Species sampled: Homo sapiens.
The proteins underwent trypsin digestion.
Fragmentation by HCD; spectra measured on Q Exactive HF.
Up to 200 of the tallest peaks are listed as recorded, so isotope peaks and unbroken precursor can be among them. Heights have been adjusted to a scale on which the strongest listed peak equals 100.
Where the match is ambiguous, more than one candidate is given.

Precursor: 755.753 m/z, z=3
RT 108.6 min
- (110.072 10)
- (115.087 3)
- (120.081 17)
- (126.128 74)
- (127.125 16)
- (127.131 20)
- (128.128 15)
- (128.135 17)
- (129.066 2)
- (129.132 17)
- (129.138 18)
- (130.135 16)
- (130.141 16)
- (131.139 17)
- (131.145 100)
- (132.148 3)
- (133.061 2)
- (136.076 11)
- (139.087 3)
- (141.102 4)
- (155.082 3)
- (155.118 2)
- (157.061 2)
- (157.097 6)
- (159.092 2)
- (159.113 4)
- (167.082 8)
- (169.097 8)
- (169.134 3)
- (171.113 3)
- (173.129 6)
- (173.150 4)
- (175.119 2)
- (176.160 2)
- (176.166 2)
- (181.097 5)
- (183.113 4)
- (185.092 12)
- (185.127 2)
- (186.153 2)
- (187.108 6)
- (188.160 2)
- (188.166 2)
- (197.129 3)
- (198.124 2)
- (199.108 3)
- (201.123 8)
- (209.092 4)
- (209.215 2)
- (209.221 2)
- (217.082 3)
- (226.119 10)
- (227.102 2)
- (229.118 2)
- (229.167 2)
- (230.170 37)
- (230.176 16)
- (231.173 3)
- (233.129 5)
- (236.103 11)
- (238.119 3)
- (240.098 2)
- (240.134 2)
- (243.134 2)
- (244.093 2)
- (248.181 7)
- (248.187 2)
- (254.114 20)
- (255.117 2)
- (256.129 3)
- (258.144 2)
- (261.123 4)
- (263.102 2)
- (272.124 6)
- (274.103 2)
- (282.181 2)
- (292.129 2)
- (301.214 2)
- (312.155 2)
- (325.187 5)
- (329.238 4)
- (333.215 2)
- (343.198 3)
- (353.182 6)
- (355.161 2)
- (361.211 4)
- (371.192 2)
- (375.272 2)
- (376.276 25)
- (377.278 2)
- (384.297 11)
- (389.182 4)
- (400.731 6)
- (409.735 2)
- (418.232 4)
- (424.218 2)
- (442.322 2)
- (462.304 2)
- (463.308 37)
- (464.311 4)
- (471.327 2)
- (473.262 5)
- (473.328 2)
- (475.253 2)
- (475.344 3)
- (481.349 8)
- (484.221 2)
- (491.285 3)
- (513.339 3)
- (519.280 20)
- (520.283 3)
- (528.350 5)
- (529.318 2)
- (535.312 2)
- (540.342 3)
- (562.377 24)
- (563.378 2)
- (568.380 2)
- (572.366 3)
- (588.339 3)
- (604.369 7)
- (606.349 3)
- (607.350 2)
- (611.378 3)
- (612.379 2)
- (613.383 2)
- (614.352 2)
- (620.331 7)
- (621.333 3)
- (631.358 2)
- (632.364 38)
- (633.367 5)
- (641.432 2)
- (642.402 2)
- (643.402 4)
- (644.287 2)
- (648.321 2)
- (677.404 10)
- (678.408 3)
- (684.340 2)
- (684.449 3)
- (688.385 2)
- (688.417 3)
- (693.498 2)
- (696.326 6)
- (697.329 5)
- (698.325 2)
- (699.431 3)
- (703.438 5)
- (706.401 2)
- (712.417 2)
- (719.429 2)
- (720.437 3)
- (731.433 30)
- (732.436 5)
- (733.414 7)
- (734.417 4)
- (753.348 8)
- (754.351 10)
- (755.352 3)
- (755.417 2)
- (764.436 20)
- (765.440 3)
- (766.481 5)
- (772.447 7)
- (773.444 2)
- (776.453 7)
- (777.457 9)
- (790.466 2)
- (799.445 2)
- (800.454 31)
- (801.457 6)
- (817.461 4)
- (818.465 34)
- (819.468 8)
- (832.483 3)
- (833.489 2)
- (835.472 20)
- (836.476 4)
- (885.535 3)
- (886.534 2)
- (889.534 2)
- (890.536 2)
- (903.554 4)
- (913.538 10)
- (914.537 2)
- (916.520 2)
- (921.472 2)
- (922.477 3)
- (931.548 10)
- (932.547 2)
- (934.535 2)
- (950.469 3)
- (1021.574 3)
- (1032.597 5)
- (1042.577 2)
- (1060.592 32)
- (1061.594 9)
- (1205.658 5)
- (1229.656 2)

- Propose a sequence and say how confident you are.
  [TMT6plex]-MGTLVSLEPSSVASDVSK[TMT6plex]
Est. probability: 0.99

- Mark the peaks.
  tag reporter 131.145, tag reporter 126.128, b4 632.364, y2 463.308, cleaved tag 230.170, b6 818.465, b8 1060.592, b6-H2O 800.454, b5 731.433, y1 376.276, y3 562.377, y5 764.436, y6 835.472, tag reporter 127.131, int(PSS-H2O) 254.114, b3 519.280, tag reporter 129.138, tag reporter 128.135, tag reporter 129.132, tag reporter 131.139, tag reporter 127.125, tag reporter 130.135, tag reporter 130.141, tag reporter 128.128, int(PS) 185.092, b7 931.548, y4 677.404, b7-H2O 913.538, b8 isotope 1061.594, int(SL) 201.123, int(PS-H2O) 167.082, int(VS-H2O) 169.097, b6 isotope 819.468, a4 604.369, int(PSS) 272.124, int(PS-CO) 157.097, b6-H2O isotope 801.457, int(SL-CO) 173.129, int(VS) 187.108, b4 isotope 633.367, b5 isotope 732.436, a8 1032.597, a5 703.438, y10 1205.658, b1 361.211, y6 isotope 836.476, int(EP-H2O) 209.092, a7 903.554, b2 418.232, y2 isotope 464.311, int(SL-H2O) 183.113, int(VS-CO) 159.113, int(VA) 171.113, int(EP-CO) 199.108, tag reporter isotope 132.148, y5 isotope 765.440, b3 isotope 520.283, cleaved tag isotope 231.173, a3 491.285, y4 isotope 678.408, y8 1021.574, int(SVA-H2O) 240.134, a1 333.215, int(EP) 227.102, a6 790.466, y3 isotope 563.378, y7 934.535, b4-H2O 614.352, int(SVA) 258.144, y1 isotope 377.278, b7-H2O isotope 914.537, int(ASD) 274.103, b7 isotope 932.547, int(PSSV) 371.192, int(LE) 243.134, b8-H2O 1042.577, int(PSS-H2O) isotope 255.117

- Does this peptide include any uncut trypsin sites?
  There are none.